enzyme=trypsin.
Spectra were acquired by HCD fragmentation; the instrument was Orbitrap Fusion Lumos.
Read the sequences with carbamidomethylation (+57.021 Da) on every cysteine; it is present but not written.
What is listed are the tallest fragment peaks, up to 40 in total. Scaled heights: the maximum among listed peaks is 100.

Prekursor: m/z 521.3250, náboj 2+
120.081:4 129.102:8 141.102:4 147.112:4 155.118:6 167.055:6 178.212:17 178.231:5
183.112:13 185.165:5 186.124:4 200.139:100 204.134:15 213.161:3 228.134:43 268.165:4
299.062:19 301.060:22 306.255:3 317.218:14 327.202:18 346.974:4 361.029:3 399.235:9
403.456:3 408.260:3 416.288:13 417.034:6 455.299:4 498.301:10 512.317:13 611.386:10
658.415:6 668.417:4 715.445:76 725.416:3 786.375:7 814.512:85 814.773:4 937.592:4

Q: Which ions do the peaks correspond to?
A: 200.139 a2+, 814.512 y7+, 715.445 y6+, 228.134 b2+, 327.202 b3+, 204.134 y2+, 317.218 y3+, 512.317 prec-H2O++, 416.288 y4+, 498.301 int VGK[+114.0429]V, 399.235 int VGK[+114.0429], 129.102 y1-H2O+, 185.165 int LV-CO, 147.112 y1+, 455.299 int K[+114.0429]VI, 186.124 y2-H2O+, 213.161 int LV

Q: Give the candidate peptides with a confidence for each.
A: {"NLVGK[+114.0429]VIGK": "99%"}

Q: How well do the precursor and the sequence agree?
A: Against the calculated m/z of 521.3244, the error is +1.2 ppm.

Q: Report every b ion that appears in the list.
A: b2 and b3.

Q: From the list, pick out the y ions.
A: y1, y2, y3, y4, y6 and y7.